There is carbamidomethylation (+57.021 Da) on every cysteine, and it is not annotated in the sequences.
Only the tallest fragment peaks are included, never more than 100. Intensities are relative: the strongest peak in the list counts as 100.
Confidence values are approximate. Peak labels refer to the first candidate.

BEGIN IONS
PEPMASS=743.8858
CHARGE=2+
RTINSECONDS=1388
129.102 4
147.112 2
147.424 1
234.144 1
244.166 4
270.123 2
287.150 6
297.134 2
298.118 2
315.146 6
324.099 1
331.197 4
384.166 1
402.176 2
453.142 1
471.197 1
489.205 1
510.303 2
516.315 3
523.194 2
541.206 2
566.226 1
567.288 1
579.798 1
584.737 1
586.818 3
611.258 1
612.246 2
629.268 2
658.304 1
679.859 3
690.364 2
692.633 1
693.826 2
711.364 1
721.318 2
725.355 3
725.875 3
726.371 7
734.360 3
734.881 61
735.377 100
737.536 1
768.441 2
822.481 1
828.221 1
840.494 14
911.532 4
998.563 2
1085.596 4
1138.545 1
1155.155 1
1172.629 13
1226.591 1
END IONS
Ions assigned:
147.11 → y1 +K
244.17 → y2 +P
331.20 → y3 +S
516.32 → y5 +GK
840.49 → y8 +PNL
911.53 → y9 +A
998.56 → y10 +S
1085.60 → y11 +S
1172.63 → y12 +S
586.82 → y12^2
679.86 → y13^2 +W
315.15 → b2 +QW
402.18 → b3 +S
489.21 → b4 +S
129.10 → y1-H2O
822.48 → y8-H2O
297.13 → b2-H2O
298.12 → b2-NH3
384.17 → b3-H2O
471.20 → b4-H2O
629.27 → b6-H2O
1226.59 → b12-NH3
287.15 → a2
734.88 → p-H2O^2
735.38 → p-NH3^2
510.30 → internal PNLGK
Best candidate: QWSSSAPNLGKSPK
Match confidence: very high, 99%
PTMs: none | Explained intensity: 83% | Order not fixed by the main ion series: P7-L9, G10-K11

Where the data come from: The sample: run type: standard. Dissociation method: HCD. Origin: chemical peptide synthesis.